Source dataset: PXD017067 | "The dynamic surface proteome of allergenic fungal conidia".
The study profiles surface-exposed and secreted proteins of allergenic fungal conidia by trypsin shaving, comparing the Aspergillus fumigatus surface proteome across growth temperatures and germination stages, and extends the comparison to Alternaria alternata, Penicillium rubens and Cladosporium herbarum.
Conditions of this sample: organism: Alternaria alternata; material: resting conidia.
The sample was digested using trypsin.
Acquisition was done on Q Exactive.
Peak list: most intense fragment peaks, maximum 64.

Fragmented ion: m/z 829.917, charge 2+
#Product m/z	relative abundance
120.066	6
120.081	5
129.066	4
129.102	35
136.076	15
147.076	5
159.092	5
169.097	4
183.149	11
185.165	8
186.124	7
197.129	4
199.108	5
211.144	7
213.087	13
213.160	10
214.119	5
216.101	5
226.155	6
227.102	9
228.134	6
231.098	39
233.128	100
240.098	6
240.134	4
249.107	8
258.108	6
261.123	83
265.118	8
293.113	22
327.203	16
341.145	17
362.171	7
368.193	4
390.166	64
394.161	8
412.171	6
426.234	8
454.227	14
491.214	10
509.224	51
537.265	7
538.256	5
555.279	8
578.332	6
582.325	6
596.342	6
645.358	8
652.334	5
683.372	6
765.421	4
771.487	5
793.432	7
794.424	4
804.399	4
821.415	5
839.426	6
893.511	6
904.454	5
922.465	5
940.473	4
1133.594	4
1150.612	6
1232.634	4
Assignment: EQKPENITPIPYET (prob. 99%)
Calculated monoisotopic mass: 1657.8199 Da
Matched intensity: 39%
Bond coverage: 7 of 13
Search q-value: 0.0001
Precursor neutral mass: 1657.819 Da
Interpreted peaks:
120.066  y1+
249.107  y2+
412.171  y3+
509.224  y4+
258.108  b2+
839.426  b7+
940.473  b8+
1150.612  b10+
231.098  y2-H2O+
394.161  y3-H2O+
491.214  y4-H2O+
240.098  b2-H2O+
368.193  b3-H2O+
922.465  b8-H2O+
1133.594  b10-NH3+
341.145  int. PEN
390.166  int. PYE
426.234  int. NITP
454.227  int. PENI
555.279  int. PENIT
652.334  int. PENITP
136.076  imm. Y